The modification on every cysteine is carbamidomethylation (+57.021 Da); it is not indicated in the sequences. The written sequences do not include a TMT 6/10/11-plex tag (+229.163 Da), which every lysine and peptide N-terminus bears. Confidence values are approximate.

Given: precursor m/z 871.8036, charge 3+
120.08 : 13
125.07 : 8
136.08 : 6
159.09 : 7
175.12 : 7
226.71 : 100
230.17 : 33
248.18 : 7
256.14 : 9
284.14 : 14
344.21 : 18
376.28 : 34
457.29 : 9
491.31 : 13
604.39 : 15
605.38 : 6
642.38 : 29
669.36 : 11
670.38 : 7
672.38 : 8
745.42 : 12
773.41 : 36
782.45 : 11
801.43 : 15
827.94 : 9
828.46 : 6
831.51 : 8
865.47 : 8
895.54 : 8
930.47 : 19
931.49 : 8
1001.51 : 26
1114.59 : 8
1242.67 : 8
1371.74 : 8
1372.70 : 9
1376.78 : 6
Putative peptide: NLSAGEEALQPWEQNILDK
Confidence in the match: 90%
Mods: only the fixed ones | Calculated mass: 2612.3852 Da | Error: +1.5 ppm | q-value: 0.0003 | Stretches of unproven order: S3-G5, P11-Q14, N15-I16
Ions assigned: {"Imm-W": 159.09, "cleaved tag": 230.17, "b(1)": 344.21, "y(1)": 376.28, "b(2)": 457.29, "y(2)": 491.31, "y(3)": 604.39, "b(5)": 672.38, "b(6)": 801.43, "y(5)": 831.51, "b(7)": 930.47, "b(8)": 1001.51, "b(9)": 1114.59, "b(10)": 1242.67, "y(9)": 1371.74}

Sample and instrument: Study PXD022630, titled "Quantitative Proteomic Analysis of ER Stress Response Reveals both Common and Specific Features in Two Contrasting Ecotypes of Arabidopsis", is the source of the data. organism=Arabidopsis thaliana. Conditions of this sample: material: whole seedlings. Cleavage enzyme: trypsin. The instrument was Q Exactive, and the fragmentation method was HCD.